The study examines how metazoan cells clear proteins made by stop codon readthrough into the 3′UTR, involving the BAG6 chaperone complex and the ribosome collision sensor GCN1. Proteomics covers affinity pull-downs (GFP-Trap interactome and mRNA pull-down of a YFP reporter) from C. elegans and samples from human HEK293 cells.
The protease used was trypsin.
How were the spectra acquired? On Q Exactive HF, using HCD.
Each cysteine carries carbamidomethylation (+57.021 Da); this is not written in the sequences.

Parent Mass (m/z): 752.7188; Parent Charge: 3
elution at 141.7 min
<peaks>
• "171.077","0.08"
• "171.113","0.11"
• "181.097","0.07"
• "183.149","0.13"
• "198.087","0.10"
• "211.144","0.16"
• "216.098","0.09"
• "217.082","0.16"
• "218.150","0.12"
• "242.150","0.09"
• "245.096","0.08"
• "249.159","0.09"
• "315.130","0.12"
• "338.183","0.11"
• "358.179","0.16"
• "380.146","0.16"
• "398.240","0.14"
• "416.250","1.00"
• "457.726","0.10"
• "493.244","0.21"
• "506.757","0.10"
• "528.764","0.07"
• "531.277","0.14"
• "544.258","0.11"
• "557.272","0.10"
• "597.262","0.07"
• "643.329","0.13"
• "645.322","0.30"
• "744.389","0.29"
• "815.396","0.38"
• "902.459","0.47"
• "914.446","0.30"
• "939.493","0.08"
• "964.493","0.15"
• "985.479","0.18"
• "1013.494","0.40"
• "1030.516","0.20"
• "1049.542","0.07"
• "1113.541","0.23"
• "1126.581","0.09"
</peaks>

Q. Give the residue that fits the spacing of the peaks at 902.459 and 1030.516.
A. Difference 128.057, in line with glutamine (Q) (residue mass 128.059).

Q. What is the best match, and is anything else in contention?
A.
1) M(ox)PIWVGDVAAGIQSAVNDPTAK	0.99

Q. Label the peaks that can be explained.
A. [(171.11, "int(VA)"), (181.10, "b(2)-CH4SO"), (183.15, "int(PI-CO)"), (198.09, "int(QS-H2O)"), (211.14, "int(PI)"), (216.10, "int(QS)"), (218.15, "y(2)"), (242.15, "int(IQ)"), (245.10, "b(2)"), (358.18, "b(3)"), (398.24, "y(4)-H2O"), (416.25, "y(4)"), (506.76, "y(10)-H2O 2+"), (531.28, "y(5)"), (544.26, "b(4)"), (643.33, "b(5)"), (645.32, "y(6)"), (744.39, "y(7)"), (902.46, "y(9)"), (914.45, "b(8)"), (985.48, "b(9)"), (1013.49, "y(10)-NH3"), (1030.52, "y(10)"), (1049.54, "b(11)-CH4SO"), (1113.54, "b(11)"), (1126.58, "y(11)-NH3")]

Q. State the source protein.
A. NADH dehydrogenase [ubiquinone] 1 alpha subcomplex subunit 9, mitochondrial (nduf-9, Q9N3H3, Caenorhabditis elegans), residues 254 to 275.

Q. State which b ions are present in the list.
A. b2, b3, b4, b5, b8, b9 and b11.

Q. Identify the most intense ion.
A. Peak at m/z 416.250, assigned y(4): the last 4 residues (PTAK), charge 1+.